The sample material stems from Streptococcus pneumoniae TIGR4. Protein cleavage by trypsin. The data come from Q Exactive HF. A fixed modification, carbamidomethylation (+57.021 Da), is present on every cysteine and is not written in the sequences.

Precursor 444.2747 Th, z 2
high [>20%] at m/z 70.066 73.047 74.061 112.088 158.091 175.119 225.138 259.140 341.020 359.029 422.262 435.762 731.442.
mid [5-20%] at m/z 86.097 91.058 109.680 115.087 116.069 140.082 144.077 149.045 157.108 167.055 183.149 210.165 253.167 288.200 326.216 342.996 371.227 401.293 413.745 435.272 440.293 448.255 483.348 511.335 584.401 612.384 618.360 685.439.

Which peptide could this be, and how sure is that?
1. RLGLATTR [99%]

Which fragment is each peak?
175.119: y1+, 435.762: p-NH3++, 158.091: y1-NH3+, 112.088: immonium R-NH3, 74.061: immonium T, 259.140: y2-NH3+, 731.442: y7+, 157.108: y1-H2O+, 618.360: y6+, 511.335: b5+, 612.384: b6+, 86.097: immonium L/I, 435.272: p-H2O++, 253.167: b2-NH3+, 448.255: y4+